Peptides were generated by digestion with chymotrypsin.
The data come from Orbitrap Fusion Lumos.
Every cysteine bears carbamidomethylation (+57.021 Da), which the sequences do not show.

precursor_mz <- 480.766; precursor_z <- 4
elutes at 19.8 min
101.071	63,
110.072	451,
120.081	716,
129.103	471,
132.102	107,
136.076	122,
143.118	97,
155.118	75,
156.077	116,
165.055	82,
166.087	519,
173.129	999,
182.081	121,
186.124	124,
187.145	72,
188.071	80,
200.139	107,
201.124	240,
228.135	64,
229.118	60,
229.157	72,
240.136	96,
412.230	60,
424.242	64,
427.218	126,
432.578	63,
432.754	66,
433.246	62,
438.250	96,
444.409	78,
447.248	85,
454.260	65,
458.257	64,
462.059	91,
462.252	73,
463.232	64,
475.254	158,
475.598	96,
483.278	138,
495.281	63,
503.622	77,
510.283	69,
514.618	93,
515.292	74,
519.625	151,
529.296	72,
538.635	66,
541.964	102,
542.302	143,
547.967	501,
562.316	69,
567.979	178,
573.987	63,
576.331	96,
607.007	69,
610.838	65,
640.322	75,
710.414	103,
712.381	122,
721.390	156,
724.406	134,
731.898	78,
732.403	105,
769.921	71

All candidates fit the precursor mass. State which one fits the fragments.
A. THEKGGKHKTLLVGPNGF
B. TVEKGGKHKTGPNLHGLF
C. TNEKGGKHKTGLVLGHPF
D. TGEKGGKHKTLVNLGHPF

TVEKGGKHKTGPNLHGLF, labeled B. Per candidate, the matched b and y ions number 3 for A, 13 for B, 4 for C and 5 for D.

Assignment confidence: 99%
Fragment matches: 110.072 is Imm-H, 120.081 is Imm-F, 166.087 is y1, 173.129 is a2, 186.124 is internal KG, 200.139 is internal NL-CO, 201.124 is b2, 228.135 is internal NL, 229.118 is internal VE, 458.257 is b4, 483.278 is b9++, 515.292 is b5, 542.302 is y10++, 547.967 is b16+++, 562.316 is b11++, 573.987 is y16+++, 607.007 is y17+++, 610.838 is b12++, 724.406 is b14++, 731.898 is y14++, 732.403 is y14++ isotope